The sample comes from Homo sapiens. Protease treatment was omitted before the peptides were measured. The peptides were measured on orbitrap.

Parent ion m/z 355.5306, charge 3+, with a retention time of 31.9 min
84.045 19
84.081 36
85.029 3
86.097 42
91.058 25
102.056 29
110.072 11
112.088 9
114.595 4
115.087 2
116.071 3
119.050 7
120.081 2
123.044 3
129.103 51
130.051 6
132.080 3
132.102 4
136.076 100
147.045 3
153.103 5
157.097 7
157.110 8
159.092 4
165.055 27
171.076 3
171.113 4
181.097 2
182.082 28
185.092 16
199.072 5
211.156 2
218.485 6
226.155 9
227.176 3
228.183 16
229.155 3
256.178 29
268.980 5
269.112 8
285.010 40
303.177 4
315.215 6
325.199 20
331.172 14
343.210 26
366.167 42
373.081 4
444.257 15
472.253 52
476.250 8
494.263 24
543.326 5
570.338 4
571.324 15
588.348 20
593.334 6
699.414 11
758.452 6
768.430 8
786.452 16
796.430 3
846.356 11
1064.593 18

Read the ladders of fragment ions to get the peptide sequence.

Precursor at m/z 355.5306 and 3+, hence neutral mass 1063.570 Da.

In the y series, reading runs from the C-terminus and begins at water plus a proton (19.018):
y1 182.082: +163.064 = Y
y2 269.112: +87.030 = S
y3 366.167: +97.055 = P
y4 494.263: +128.096 = K
y5 593.334: +99.071 = V
End of the y ladder to MH+: 471.24 = unidentified residues

Reading the b ions from the N-terminus, with a proton (1.007) as the start:
b2 256.178: +255.171 = possibly R + V
b3 343.210: +87.032 = S
b4 472.253: +129.043 = E
b5 571.324: +99.071 = V
b6 699.414: +128.090 = K
From the last b ion to the whole peptide (MH+, less water): 347.15 = unidentified residues

Partial sequence: [255.171 Da]SEVKPSY.

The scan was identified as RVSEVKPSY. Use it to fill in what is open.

The gap of 255.171 is RV, calculated 255.170.
The whole peptide comes to 1063.566 Da, against 1063.570 measured.

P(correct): 0.99
Ions assigned: 136.08 (imm(Y)); 472.25 (b4); 366.17 (y3); 84.08 (imm(K-NH3)); 102.06 (imm(E)); 256.18 (b2); 182.08 (y1); 343.21 (b3); 494.26 (y4); 325.20 (b3-H2O); 84.05 (imm(E-H2O)); 185.09 (int PS); 228.18 (a2); 444.26 (a4); 571.32 (b5); 699.41 (b6); 112.09 (imm(R-NH3)); 226.16 (int KP); 269.11 (y2); 476.25 (y4-H2O); 157.10 (int PS-CO); 315.22 (a3); 593.33 (y5); 543.33 (a5)